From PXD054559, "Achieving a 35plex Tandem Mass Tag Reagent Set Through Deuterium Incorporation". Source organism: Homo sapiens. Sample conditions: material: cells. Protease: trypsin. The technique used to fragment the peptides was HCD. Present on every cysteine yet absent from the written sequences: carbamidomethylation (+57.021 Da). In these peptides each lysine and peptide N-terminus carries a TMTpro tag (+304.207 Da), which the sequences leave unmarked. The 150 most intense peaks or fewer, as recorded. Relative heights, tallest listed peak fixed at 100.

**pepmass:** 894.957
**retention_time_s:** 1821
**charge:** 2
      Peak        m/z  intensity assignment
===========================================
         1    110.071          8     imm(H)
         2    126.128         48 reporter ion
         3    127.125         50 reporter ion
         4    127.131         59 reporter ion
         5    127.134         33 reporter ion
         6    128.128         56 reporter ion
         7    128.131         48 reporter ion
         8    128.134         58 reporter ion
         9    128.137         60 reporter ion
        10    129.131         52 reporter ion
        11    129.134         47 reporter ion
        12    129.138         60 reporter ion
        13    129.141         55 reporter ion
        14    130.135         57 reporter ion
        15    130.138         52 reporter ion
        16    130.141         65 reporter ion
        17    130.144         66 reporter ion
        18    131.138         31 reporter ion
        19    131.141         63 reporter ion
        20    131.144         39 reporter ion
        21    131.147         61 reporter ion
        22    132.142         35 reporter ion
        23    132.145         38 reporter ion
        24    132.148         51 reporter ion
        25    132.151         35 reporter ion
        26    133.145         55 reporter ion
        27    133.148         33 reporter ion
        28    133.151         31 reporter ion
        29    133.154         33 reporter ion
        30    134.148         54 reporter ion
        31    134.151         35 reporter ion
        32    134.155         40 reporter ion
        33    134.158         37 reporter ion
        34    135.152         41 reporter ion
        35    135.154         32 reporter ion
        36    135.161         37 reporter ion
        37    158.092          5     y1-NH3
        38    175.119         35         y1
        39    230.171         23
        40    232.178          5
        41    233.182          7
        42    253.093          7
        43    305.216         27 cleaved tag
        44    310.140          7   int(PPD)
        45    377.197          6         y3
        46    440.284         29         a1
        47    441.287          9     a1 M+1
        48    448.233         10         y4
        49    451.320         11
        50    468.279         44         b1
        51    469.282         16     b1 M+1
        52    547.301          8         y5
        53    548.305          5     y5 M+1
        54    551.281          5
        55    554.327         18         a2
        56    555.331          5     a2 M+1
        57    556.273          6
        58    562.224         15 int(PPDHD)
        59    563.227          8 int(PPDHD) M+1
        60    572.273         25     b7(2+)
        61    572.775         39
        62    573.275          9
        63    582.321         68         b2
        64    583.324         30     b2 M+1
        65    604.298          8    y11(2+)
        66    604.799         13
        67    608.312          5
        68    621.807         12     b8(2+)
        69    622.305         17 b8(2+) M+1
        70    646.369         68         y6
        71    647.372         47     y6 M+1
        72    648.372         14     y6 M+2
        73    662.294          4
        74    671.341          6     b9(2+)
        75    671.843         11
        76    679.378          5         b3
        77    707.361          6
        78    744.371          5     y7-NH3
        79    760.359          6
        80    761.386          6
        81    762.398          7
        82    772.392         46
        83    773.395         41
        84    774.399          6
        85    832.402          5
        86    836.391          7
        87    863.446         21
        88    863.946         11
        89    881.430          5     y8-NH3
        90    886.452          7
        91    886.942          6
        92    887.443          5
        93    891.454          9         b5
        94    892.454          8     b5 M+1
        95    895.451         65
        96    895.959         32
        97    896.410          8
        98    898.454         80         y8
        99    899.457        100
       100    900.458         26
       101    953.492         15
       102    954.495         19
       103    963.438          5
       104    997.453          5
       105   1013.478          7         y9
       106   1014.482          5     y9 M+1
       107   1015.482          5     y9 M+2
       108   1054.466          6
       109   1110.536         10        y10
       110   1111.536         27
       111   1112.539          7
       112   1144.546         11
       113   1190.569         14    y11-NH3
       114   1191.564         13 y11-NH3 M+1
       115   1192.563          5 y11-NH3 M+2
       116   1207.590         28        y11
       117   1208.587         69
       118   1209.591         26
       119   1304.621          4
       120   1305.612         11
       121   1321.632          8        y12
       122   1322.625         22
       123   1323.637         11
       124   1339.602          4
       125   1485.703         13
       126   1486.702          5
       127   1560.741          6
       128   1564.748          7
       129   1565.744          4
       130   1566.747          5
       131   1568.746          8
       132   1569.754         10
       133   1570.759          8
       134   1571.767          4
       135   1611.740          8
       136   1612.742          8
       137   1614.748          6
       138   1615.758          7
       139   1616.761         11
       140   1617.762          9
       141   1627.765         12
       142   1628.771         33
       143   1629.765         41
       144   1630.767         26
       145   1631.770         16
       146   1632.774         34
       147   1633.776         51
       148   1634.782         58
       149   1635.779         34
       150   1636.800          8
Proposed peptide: YNPPDHDVVAMAR
Confidence: 0.99
Mods: only the fixed ones
Intensity explained: 66%
Cleavages seen: 10 of 12
Protein: Bromodomain-containing protein 2 (BRD2, P25440)
Protein positions: 428-440
Observed mass: 1787.899 Da
Order taken from the database: H6-D7, M11-A12